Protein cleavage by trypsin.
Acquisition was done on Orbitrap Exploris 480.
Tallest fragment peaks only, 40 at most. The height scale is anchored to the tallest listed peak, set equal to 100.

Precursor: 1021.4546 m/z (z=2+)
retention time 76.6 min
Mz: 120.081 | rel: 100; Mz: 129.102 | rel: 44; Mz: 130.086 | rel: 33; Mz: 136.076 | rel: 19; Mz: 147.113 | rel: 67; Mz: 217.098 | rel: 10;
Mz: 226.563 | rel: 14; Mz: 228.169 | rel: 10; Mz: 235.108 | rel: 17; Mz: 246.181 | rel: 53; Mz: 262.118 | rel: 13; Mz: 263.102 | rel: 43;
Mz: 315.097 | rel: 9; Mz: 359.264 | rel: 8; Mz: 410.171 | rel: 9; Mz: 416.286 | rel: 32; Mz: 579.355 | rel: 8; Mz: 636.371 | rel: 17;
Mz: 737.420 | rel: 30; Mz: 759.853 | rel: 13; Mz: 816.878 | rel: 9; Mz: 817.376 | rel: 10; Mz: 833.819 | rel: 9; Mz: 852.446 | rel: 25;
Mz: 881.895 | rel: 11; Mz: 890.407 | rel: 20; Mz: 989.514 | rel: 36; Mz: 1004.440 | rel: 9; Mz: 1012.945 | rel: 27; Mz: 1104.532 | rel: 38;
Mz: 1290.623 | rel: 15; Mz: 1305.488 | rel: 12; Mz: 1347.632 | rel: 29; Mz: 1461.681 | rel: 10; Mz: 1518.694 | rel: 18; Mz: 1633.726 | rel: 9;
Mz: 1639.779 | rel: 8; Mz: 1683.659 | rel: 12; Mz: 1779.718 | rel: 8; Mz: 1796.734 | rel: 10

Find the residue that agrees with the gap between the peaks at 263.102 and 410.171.
The interval measures 147.069 and matches phenylalanine (F), residue mass 147.068.

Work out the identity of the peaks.
y1 +K (147.113) | y2 +V (246.181) | y3 +L (359.264) | y4 +G (416.286) | y5 +Y (579.355) | y6 +G (636.371) | y7 +T (737.420) | y8 +D (852.446) | y9 +H (989.514) | y10 +D (1104.532) | y11 +W (1290.623) | y12 +G (1347.632) | y13 +N (1461.681) | y14 +G (1518.694) | y14^2+ (759.853) | y15^2+ +N (816.878) | y16^2+ +F (890.407) | b2 +FD (263.102) | b3 +F (410.171) | b11 (1305.488) | b15 (1683.659) | b16 +L (1796.734) | y1-H2O (129.102) | y1-NH3 (130.086) | y2-H2O (228.169) | y16-NH3^2+ (881.895) | b15-NH3^2+ (833.819) | b16-NH3 (1779.718) | a2 (235.108) | parent-NH3^2+ (1012.945) | internal FN (262.118) | Imm-F (120.081) | Imm-Y (136.076) | y15^2+ isotope (817.376)

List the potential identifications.
FDFNGNGWDHDTGYGLVK (confidence 99%)